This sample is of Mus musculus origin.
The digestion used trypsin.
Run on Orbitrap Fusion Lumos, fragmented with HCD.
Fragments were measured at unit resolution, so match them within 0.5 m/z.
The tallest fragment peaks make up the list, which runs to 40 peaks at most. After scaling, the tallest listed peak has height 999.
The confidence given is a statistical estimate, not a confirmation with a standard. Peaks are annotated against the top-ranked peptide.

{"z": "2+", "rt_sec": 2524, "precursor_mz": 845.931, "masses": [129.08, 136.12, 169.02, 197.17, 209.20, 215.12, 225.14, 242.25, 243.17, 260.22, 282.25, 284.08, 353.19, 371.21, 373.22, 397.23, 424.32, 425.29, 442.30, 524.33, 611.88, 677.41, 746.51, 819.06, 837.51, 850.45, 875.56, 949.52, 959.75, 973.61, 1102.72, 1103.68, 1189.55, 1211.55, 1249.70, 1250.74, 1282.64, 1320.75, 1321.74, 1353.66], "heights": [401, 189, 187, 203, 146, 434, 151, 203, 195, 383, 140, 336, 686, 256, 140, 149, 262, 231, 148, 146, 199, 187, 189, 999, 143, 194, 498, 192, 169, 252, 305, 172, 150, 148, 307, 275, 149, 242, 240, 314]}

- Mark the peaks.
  {"y2 +KL": 260.22, "y3 +I": 373.22, "y6 +EDE": 746.51, "y8 +NI": 973.61, "y9 +E": 1102.72, "y10 +F": 1249.70, "y11 +A": 1320.75, "b2 +EL": 243.17, "b3 +Q": 371.21, "b4 +A": 442.30, "b10": 1189.55, "y2-H2O": 242.25, "b2-H2O": 225.14, "b3-H2O": 353.19, "b4-H2O": 424.32, "a2": 215.12, "y9 isotope": 1103.68, "y10 isotope": 1250.74, "y11 isotope": 1321.74}

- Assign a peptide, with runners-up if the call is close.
  1) ELQAFENIEDEIKL (confidence 0.99)

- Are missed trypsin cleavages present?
  1 missed, following K13.